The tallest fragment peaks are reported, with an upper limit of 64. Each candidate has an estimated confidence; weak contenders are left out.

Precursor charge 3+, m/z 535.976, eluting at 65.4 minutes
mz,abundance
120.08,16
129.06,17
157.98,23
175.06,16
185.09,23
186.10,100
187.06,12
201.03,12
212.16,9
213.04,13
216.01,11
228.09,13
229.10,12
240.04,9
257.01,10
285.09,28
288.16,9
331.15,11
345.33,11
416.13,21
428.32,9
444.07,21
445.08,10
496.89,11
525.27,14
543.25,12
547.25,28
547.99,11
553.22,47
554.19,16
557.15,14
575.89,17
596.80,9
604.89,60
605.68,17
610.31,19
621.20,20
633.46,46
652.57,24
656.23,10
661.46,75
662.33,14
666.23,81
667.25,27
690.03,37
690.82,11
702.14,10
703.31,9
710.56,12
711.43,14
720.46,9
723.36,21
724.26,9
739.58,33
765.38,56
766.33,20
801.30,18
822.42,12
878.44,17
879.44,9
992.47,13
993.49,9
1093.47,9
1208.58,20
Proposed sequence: [Carbamidomethyl]-AGVIDTNLVLHQLR (fair)
Peak identities: 129.06 [b1]; 157.98 [a2 or y1-17]; 175.06 [y1]; 186.10 [b2]; 257.01 [a3 or b5^2]; 285.09 [b3]; 288.16 [y2]; 416.13 [y3]; 496.89 [y8^2]; 547.25 [y9^2]; 553.22 [y4]; 554.19 [y4 M+1]; 604.89 [y10^2]; 661.46 [y11^2]; 666.23 [y5]; 667.25 [y5 M+1]; 739.58 [y13^2]; 765.38 [y6]; 766.33 [y6 M+1]; 878.44 [y7]; 879.44 [y7 M+1]; 992.47 [y8]; 993.49 [y8 M+1]; 1093.47 [y9]; 1208.58 [y10]

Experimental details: Sample source (organism): Exaiptasia diaphana. Recorded for this sample: material: host tissue fraction (symbionts removed). Proteins were proteolysed with trypsin. Instrument used: Orbitrap Fusion Lumos. Fragmentation used: HCD. Fragments were measured at unit resolution, so match them within 0.5 m/z.